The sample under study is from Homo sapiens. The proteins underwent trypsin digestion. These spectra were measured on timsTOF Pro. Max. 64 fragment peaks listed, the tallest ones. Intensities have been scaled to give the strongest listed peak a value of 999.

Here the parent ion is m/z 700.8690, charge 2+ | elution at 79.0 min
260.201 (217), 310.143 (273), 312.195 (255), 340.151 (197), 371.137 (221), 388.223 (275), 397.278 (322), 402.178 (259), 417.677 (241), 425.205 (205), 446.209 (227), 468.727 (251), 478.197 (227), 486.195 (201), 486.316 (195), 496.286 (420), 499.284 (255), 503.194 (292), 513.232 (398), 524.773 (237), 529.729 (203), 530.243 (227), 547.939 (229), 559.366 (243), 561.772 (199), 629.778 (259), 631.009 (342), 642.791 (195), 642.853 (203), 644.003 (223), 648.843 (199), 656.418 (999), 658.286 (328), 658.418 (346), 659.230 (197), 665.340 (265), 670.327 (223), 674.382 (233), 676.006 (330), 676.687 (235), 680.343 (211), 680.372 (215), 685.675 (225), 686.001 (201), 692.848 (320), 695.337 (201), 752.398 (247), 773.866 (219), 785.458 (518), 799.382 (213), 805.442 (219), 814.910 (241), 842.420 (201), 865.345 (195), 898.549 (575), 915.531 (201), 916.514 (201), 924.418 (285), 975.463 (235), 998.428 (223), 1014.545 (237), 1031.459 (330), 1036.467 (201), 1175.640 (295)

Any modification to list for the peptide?
Yes - propionamide on C4.

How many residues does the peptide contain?
Residue count: 11.

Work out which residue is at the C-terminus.
Lysine (K)

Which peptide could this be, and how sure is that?
1. DVNC[+71.0371]LEPWLIK (99%)

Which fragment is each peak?
656.418 [y5+] | 898.549 [y7+] | 785.458 [y6+] | 503.194 [b4+] | 559.366 [y4+] | 260.201 [y2+]

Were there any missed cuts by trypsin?
Missed cleavages: none.

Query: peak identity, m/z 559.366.
The signal at m/z 559.366 is annotated y4+: the last 4 residues (WLIK), charge 1+.

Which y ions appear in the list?
y2, y4, y5, y6 and y7.

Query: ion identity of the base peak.
Identity of m/z 656.418: y5+ - the last 5 residues (PWLIK), charge 1+.